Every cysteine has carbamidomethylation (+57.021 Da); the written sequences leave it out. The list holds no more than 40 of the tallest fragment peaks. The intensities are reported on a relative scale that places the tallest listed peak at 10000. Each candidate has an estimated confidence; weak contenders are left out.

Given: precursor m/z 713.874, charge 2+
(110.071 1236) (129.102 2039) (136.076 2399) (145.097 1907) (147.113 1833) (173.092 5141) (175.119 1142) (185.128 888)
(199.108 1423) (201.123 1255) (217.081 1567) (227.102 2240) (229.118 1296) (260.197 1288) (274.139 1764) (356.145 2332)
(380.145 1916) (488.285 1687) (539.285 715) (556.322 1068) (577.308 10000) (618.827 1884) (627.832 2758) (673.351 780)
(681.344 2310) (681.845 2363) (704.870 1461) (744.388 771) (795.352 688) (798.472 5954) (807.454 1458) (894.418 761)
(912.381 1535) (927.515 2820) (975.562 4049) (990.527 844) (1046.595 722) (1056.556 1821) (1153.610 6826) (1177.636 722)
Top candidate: TATPEEPDQVVIK
Reliability: confident, 99%
Modifications: none | Matched intensity: 63% | Bonds covered: 7 of 12 | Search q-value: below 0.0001 | Neutral mass: 1425.733 Da
Interpreted peaks:
(110.071 1236) [?] (129.102 2039) [y1-H2O] (136.076 2399) [?] (145.097 1907) [a2] (147.113 1833) [y1] (173.092 5141) [b2] (175.119 1142) [?] (185.128 888) [?]
(199.108 1423) [int TP] (201.123 1255) [?] (217.081 1567) [?] (227.102 2240) [int PE] (229.118 1296) [?] (260.197 1288) [y2] (274.139 1764) [b3] (356.145 2332) [int PEE]
(380.145 1916) [?] (488.285 1687) [?] (539.285 715) [int PDQVV] (556.322 1068) [?] (577.308 10000) [y10++] (618.827 1884) [y11-H2O++] (627.832 2758) [y11++] (673.351 780) [?]
(681.344 2310) [?] (681.845 2363) [?] (704.870 1461) [parent-H2O++] (744.388 771) [?] (795.352 688) [?] (798.472 5954) [y7] (807.454 1458) [?] (894.418 761) [?]
(912.381 1535) [?] (927.515 2820) [y8] (975.562 4049) [?] (990.527 844) [?] (1046.595 722) [?] (1056.556 1821) [y9] (1153.610 6826) [y10] (1177.636 722) [?]

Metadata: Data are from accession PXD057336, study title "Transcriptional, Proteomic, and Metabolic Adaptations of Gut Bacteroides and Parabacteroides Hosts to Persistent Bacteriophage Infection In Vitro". Cleavage enzyme: trypsin. The peptide ions were fragmented by HCD; the mass spectrometer was Orbitrap Exploris 480.